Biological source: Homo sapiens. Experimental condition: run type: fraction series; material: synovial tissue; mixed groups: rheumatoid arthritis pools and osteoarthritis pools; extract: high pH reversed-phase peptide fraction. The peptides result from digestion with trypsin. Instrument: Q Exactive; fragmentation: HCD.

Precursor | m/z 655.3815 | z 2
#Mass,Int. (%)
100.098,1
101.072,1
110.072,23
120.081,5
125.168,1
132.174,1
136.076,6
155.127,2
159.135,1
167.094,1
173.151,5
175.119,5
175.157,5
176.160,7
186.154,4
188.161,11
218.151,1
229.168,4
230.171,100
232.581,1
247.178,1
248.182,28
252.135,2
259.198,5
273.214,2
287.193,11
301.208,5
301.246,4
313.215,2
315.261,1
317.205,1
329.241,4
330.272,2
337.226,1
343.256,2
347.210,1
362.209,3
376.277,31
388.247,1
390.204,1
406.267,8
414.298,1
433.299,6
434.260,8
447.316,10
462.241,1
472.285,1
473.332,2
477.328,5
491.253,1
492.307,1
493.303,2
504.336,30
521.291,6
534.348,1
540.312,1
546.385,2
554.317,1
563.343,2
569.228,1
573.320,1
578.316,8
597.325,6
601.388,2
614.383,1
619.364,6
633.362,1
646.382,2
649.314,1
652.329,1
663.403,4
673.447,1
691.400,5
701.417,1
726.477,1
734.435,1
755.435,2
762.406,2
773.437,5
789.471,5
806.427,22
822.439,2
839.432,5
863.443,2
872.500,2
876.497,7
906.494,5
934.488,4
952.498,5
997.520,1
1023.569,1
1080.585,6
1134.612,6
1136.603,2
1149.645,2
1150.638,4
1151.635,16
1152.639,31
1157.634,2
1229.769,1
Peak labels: intact tag 230.17 | y1 376.28 | y3 504.34 | b6 806.43 | b1 287.19 | y2 447.32 | a2 406.27 | b4 578.32 | b2 434.26 | y7 876.50 | y4 619.36 | b3 521.29 | immonium F 120.08 | a8 906.49 | a1 259.20 | b5 691.40 | y6 789.47 | b8 934.49 | a5 663.40 | parent-H2O²⁺ 646.38 | b7 863.44 | a3 493.30 | y8 1023.57
What it could be: {"[TMT6plex]-GFSGLDGAK[TMT6plex]": "confident, 99%"}
Formula: C53[13C]8H98N12[15N]2O17
Error: +3.1 ppm
Share of listed intensity explained: 51%
Bond coverage: 8 of 8
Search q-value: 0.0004
Stretches of unproven order: none